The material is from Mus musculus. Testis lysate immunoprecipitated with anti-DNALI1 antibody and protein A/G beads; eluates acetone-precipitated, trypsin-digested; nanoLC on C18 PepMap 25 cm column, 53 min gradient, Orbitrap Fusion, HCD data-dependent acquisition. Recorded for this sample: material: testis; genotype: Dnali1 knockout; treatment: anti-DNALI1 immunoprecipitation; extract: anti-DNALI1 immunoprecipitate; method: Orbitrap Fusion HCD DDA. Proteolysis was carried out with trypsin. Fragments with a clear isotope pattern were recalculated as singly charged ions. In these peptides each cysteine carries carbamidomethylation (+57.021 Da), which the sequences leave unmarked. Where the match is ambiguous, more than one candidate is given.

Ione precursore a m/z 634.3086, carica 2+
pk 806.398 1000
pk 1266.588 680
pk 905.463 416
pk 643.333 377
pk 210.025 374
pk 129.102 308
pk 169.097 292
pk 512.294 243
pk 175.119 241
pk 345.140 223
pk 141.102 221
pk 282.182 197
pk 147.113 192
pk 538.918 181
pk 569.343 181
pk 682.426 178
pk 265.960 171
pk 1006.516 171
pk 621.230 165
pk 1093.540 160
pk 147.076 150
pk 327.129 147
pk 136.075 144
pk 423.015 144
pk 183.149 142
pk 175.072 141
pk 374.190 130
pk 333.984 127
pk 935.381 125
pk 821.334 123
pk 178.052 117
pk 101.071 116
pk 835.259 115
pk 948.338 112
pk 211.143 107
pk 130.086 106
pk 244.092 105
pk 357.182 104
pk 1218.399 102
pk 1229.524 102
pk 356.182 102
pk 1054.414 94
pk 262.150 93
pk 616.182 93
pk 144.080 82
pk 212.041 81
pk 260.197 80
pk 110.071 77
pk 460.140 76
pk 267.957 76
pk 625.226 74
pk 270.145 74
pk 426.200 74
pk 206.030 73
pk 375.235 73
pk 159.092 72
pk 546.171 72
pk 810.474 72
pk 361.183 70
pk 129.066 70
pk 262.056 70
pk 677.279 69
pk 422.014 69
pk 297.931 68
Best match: SSSTVYMHLSR (very strong, 99%)
Modified residues: none
Molecular formula: C53H86N16O18S
Calculated monoisotopic mass: 1266.6027 Da
Precursor mass error: -0.0 ppm
Share of listed intensity explained: 35%
From protein: IgA heavy chain variable region (K7T9L5)
Protein positions: 67-77
Protein's organism: Mus musculus
Ion assignments: 110.071 [H immonium], 136.075 [Y immonium], 147.076 [a2], 175.072 [b2], 175.119 [y1], 244.092 [b3-H2O], 262.150 [y2], 345.140 [b4-H2O], 375.235 [y3], 512.294 [y4], 643.333 [y5], 806.398 [y6], 905.463 [y7], 1006.516 [y8], 1093.540 [y9]